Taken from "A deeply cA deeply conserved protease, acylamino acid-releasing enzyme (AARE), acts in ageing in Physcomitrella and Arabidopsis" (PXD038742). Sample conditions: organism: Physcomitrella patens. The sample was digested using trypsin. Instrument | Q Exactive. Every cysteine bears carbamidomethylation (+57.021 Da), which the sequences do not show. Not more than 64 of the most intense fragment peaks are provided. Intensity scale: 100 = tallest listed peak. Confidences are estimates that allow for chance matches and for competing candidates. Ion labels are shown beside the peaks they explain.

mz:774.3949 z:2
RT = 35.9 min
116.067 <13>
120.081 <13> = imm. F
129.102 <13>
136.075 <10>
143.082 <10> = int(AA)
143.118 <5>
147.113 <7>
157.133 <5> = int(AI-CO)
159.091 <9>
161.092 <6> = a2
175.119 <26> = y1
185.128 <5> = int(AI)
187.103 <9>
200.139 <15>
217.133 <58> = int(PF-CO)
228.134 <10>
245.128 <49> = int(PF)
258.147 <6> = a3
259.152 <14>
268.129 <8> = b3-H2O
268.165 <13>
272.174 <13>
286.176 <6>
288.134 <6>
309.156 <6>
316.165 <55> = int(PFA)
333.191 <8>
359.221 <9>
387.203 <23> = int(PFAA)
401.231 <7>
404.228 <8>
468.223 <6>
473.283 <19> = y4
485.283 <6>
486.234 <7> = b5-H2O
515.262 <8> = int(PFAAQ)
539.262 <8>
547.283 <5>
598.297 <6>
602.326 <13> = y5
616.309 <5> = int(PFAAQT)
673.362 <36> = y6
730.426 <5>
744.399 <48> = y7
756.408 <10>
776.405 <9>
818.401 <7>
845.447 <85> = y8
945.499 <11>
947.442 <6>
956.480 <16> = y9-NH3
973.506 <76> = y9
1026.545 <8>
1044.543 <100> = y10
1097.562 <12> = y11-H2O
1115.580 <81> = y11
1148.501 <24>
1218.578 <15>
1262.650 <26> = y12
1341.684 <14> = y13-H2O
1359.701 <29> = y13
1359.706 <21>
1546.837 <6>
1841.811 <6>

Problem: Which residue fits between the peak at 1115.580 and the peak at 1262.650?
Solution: The residue matching the gap of 147.070 is phenylalanine (F), residue mass 147.068.

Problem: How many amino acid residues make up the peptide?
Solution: Its length is 15 residues.

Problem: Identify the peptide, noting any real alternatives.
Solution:
1. STPFAAQTAAENAIR - 99%

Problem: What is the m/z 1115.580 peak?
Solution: Ion: y11. m/z: 1115.580. Corresponds to the last 11 residues (AAQTAAENAIR), charge 1+.